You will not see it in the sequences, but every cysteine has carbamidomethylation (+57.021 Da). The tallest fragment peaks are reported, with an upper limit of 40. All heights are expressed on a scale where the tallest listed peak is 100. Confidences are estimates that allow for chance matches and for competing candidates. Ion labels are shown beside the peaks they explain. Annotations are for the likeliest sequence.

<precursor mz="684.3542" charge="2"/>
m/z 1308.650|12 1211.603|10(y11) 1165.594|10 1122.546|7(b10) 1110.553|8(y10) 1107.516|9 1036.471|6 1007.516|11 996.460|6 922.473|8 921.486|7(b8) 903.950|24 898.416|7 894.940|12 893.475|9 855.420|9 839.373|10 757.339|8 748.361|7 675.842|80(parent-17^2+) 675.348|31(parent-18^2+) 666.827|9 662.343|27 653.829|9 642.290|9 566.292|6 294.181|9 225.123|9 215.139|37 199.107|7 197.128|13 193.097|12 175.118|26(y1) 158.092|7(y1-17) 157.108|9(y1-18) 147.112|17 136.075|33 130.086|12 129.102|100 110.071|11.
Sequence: RTTTNFSLSNAR
Confidence in the match: 0.90
Monoisotopic mass: 1366.6953 Da | Mass error: -1.1 ppm | Matched intensity: 28% | Bond coverage: 5 of 11 | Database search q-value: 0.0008 | Residues whose order the peaks leave open: T3-L8, S9-N10

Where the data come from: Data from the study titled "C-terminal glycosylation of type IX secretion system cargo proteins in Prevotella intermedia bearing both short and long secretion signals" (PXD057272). The sample material stems from Prevotella intermedia ATCC 25611 = DSM 20706. Experimental condition: strain: ATCC 25611; medium: brain-heart infusion and tryptic soy broth with hemin, vitamin K and cysteine; time: 24 h growth. enzyme=trypsin. The instrument in this experiment was Orbitrap Fusion Lumos.